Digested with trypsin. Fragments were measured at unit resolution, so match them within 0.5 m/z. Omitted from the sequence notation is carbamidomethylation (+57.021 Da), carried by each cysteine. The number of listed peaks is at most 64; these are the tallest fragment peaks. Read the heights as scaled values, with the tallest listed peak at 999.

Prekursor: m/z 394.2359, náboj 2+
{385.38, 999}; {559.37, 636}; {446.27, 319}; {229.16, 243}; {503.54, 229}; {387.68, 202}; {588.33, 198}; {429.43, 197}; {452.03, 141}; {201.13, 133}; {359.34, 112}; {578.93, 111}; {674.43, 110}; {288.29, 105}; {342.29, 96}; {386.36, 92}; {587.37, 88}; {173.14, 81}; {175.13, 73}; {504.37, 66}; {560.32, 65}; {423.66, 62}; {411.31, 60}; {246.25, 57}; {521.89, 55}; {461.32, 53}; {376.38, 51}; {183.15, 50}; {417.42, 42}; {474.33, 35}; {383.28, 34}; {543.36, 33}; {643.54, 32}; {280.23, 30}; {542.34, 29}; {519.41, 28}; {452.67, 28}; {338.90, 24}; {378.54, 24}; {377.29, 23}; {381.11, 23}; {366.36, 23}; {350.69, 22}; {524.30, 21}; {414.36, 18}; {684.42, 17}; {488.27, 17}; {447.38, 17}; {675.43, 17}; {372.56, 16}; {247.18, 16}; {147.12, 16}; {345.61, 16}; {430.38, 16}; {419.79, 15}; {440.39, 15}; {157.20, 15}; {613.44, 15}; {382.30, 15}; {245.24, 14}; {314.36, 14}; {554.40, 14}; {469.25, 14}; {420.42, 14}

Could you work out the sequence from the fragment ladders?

The 2+ precursor at m/z 394.2359 corresponds to a neutral mass of 786.457 Da.

Stepping through the y ions from the C-terminus, beginning from water plus a proton (19.018):
y1 175.13: +156.11 = R
y2 246.25: +71.12 = A
y3 359.34: +113.09 = L/I
y4 446.27: +86.93 = S
y5 559.37: +113.10 = L/I
y6 674.43: +115.06 = D
From the last y ion to the whole peptide (MH+): 113.03 = L/I

It matches LDLSLAR, which is 786.460 Da by calculation. The steps do not tell L from I, so the letters chosen there are not shown by the ladders.

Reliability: very strong, 99%
Matched peaks: 385.38 = precursor-H2O^2, 559.37 = y5, 446.27 = y4, 229.16 = b2, 201.13 = a2, 359.34 = y3, 674.43 = y6, 342.29 = b3 or y3-NH3, 175.13 = y1, 560.32 = y5 13C, 411.31 = b4-H2O, 246.25 = y2, 280.23 = y5^2, 524.30 = b5-H2O, 447.38 = y4 13C, 675.43 = y6 13C